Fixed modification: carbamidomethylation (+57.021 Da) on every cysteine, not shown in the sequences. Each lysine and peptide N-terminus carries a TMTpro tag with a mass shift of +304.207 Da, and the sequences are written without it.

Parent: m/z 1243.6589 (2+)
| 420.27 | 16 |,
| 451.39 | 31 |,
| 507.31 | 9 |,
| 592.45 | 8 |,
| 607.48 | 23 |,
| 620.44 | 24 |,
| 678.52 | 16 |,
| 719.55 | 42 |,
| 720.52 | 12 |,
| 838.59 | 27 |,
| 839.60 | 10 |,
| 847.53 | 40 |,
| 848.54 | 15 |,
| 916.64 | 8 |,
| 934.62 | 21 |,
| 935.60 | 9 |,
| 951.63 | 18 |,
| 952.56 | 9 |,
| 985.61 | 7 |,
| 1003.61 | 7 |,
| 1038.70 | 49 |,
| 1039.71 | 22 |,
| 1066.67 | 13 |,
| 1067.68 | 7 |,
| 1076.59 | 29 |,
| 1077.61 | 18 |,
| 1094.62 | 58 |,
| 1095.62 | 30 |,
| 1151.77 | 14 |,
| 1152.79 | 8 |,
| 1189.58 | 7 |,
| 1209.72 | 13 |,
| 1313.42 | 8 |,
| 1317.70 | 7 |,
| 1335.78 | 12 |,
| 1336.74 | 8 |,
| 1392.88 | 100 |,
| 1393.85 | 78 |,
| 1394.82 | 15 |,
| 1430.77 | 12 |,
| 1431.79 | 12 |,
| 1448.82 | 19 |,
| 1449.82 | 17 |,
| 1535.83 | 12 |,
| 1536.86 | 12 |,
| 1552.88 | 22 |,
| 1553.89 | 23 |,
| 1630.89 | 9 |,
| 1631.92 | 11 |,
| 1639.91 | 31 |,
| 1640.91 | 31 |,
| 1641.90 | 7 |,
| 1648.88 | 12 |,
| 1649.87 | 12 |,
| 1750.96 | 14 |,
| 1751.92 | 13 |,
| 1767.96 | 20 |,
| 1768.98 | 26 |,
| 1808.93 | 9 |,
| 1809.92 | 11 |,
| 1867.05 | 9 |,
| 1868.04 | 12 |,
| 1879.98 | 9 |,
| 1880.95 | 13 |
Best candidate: DSLVQSCPGSLSLCAGVK
Estimated probability: 99%
Modified residues: only the fixed ones
Mass error: -5.4 ppm
Explained intensity: 92%
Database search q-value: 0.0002
Source protein: Serine/arginine repetitive matrix protein 2 (SRRM2, Q9UQ35)
Species: Homo sapiens
Observed mass: 2485.303 Da
Ions assigned:
* 420.27 = b1
* 451.39 = y1
* 507.31 = b2
* 592.45 = a3
* 607.48 = y3
* 620.44 = b3
* 678.52 = y4
* 719.55 = b4
* 720.52 = b4 M+1
* 838.59 = y5
* 839.60 = y5 M+1
* 847.53 = b5
* 848.54 = b5 M+1
* 916.64 = b6-H2O
* 934.62 = b6
* 935.60 = b6 M+1
* 951.63 = y6
* 952.56 = y6 M+1
* 1038.70 = y7
* 1039.71 = y7 M+1
* 1066.67 = a7
* 1076.59 = b7-H2O
* 1094.62 = b7
* 1095.62 = b7 M+1
* 1151.77 = y8
* 1152.79 = y8 M+1
* 1317.70 = b10-H2O
* 1335.78 = b10
* 1336.74 = b10 M+1
* 1392.88 = y11
* 1393.85 = y11 M+1
* 1430.77 = b11-H2O
* 1448.82 = b11
* 1449.82 = b11 M+1
* 1535.83 = b12
* 1536.86 = b12 M+1
* 1552.88 = y12
* 1553.89 = y12 M+1
* 1630.89 = b13-H2O
* 1631.92 = b13-NH3
* 1639.91 = y13
* 1640.91 = y13 M+1
* 1648.88 = b13
* 1649.87 = b13 M+1
* 1750.96 = y14-NH3
* 1751.92 = y14-NH3 M+1
* 1767.96 = y14
* 1768.98 = y14 M+1
* 1808.93 = b14
* 1809.92 = b14 M+1
* 1867.05 = y15
* 1868.04 = y15 M+1
* 1879.98 = b15
* 1880.95 = b15 M+1

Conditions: The analysed material came from Homo sapiens. Sample conditions: strain: HEK293A; material: cells; extract: streptavidin pulldown of biotinylated proteins; multiplexed conditions: Galphaq(Q209L)-TurboID, Galphaq(wild type)-TurboID, TurboID-CaaX control. Digestion was done with trypsin. Instrument: Orbitrap Fusion; fragmentation: CID. Fragment masses are of low resolution, good to about 0.5 m/z.